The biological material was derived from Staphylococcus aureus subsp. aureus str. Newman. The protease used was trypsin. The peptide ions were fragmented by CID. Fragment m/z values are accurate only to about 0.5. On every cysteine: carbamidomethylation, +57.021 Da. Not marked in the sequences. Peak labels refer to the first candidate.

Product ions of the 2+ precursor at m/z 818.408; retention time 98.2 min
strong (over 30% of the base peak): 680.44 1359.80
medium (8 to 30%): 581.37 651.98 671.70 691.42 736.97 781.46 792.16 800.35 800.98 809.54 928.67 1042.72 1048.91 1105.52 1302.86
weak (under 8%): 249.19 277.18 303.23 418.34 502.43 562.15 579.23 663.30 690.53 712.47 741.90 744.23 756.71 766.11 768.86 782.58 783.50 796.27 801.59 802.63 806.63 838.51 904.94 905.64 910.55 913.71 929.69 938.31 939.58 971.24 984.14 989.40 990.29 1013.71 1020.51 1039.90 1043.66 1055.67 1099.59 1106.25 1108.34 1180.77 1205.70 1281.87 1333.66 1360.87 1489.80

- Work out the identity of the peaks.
  303.23 = y3 +GVK, 418.34 = y4 +D, 581.37 = y5 +Y, 680.44 = y6 +V, 781.46 = y7 +T, 928.67 = y8 +F, 1042.72 = y9 +N, 1205.70 = y10 +Y, 1302.86 = y11 +P, 651.98 = y11++, 1359.80 = y12 +G, 736.97 = y13++ +L, 277.18 = b2 +YL, 1055.67 = b9, 1333.66 = b11 +YD, 1489.80 = b13 +GV, 910.55 = y8-H2O, 671.70 = y12-H2O++, 690.53 = b6-H2O, 691.42 = b6-NH3, 838.51 = b7-NH3, 939.58 = b8-NH3, 249.19 = a2, 809.54 = prec-H2O++, 782.58 = y7 isotope, 929.69 = y8 isotope, 1043.66 = y9 isotope, 1360.87 = y12 isotope

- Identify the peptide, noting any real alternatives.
  YLGPYNFTVYDGVK - 99%

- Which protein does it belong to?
  Lipoteichoic acid synthase (ltaS, Q99VQ4), residues 193 to 206.